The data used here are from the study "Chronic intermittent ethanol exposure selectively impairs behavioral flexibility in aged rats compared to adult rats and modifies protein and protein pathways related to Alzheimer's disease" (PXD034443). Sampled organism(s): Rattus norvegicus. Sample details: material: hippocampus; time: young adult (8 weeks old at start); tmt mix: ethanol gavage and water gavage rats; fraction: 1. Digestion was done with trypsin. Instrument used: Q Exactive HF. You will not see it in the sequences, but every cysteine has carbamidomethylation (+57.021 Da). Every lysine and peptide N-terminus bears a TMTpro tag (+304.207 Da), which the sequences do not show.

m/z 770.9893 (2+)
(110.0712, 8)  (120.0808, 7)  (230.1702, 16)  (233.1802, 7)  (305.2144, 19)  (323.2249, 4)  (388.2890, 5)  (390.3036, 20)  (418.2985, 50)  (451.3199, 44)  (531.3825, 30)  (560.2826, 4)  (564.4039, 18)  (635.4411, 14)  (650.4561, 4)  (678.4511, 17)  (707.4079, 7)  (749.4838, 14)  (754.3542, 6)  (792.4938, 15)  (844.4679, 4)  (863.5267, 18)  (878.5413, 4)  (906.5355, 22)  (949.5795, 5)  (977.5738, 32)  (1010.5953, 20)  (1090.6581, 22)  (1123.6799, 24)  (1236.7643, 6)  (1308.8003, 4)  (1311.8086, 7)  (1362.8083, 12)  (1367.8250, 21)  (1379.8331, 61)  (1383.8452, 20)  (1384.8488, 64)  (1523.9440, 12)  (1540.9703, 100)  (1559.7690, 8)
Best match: ILFNNAIK 0.99
Modified residues: only the fixed ones; Precursor error: +0.4 ppm; Share of listed intensity explained: 65%; Bonds covered: 7 of 7; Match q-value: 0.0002; Measured neutral mass: 1539.964 Da
Annotated peaks:
(110.0712, 8) [?]  (120.0808, 7) [F immonium]  (230.1702, 16) [?]  (233.1802, 7) [?]  (305.2144, 19) [intact tag]  (323.2249, 4) [?]  (388.2890, 5) [?]  (390.3036, 20) [a1]  (418.2985, 50) [b1]  (451.3199, 44) [y1]  (531.3825, 30) [b2]  (560.2826, 4) [?]  (564.4039, 18) [y2]  (635.4411, 14) [y3]  (650.4561, 4) [a3]  (678.4511, 17) [b3]  (707.4079, 7) [?]  (749.4838, 14) [y4]  (754.3542, 6) [?]  (792.4938, 15) [b4]  (844.4679, 4) [?]  (863.5267, 18) [y5]  (878.5413, 4) [a5]  (906.5355, 22) [b5]  (949.5795, 5) [a6]  (977.5738, 32) [b6]  (1010.5953, 20) [y6]  (1090.6581, 22) [b7]  (1123.6799, 24) [y7]  (1236.7643, 6) [?]  (1308.8003, 4) [?]  (1311.8086, 7) [?]  (1362.8083, 12) [?]  (1367.8250, 21) [?]  (1379.8331, 61) [?]  (1383.8452, 20) [?]  (1384.8488, 64) [?]  (1523.9440, 12) [?]  (1540.9703, 100) [parent]  (1559.7690, 8) [?]